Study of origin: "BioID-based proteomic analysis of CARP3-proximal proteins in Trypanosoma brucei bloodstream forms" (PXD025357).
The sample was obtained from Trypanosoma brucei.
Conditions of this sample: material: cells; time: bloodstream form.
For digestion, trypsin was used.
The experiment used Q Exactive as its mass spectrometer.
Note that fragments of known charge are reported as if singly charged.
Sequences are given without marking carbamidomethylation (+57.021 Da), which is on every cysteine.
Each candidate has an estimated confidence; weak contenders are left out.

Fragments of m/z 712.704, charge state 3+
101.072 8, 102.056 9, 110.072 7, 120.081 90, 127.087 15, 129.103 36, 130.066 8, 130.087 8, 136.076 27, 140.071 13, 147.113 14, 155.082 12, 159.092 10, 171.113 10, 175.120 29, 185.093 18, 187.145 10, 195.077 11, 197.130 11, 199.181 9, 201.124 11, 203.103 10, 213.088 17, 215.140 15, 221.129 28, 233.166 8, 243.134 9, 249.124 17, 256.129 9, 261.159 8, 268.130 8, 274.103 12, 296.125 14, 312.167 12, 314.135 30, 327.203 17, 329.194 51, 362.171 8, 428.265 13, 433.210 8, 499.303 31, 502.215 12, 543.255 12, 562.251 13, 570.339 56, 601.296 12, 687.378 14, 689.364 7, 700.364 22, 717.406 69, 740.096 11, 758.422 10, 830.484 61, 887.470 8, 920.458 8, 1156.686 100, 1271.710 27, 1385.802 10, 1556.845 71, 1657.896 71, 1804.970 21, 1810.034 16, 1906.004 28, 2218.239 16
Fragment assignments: 102.06 [a1], 120.08 [imm F], 127.09 [internal PG-CO], 155.08 [internal PG], 171.11 [internal AV], 175.12 [y1], 197.13 [internal VP], 203.10 [a2], 213.09 [b2-H2O], 221.13 [internal TF-CO], 233.17 [internal LF-CO], 249.12 [internal TF], 261.16 [internal LF], 274.10 [internal TGD], 312.17 [y3-NH3], 314.14 [b3-H2O], 327.20 [internal PTK], 329.19 [y3], 428.27 [y4], 499.30 [y5], 562.25 [b5-H2O], 570.34 [y6], 717.41 [y7], 830.48 [y8], 1156.69 [y11], 1271.71 [y12], 1556.85 [y15], 1657.90 [y16], 1804.97 [y17], 1906.00 [y18]
Top candidate: ETTFTGDIDPTKLFAAVPGR (confidence 99%)
Modifications: none; Backbone bonds with an ion: 13 of 19; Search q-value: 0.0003; Protein: Acetyl-CoA carboxylase, putative (Tb08.10K10.720, Q57YR7); Position in protein: 653-672; Protein's organism: Trypanosoma brucei; Precursor neutral mass: 2135.090 Da